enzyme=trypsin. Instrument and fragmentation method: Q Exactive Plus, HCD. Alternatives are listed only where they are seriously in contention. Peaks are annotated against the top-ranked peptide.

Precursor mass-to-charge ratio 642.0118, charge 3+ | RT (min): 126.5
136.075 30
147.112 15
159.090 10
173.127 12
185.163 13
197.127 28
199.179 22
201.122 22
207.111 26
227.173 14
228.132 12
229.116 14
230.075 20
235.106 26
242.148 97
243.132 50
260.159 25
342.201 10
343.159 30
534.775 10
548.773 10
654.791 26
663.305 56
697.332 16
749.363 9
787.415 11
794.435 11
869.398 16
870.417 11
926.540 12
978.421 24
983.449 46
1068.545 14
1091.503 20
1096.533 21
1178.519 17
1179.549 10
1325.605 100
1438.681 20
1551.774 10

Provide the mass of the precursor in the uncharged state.
Taking the proton mass 1.00728 off the m/z and then multiplying by 3 gives 1923.014 Da.

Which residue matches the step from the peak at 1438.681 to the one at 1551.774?
The peaks are 113.093 apart, matching leucine or isoleucine (L/I) with residue mass 113.084.

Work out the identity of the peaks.
y2	260.159
b2	235.106
b7	869.398
b8	983.449
b9	1096.533
b9++	548.773
b11	1325.605
b11++	663.305
b12	1438.681
b13	1551.774
y2-H2O	242.148
y2-NH3	243.132
b11-NH3++	654.791
a2	207.111
a9	1068.545
SI-CO internal	173.127
IL-CO internal	199.179
SI internal	201.122
IL internal	227.173
NL internal	228.132
DI internal	229.116
ND internal	230.075
DIL internal	342.201
LND internal	343.159
imm(Y)	136.075

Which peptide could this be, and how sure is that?
FSISRDYNLNDILLQL
Conf.: confident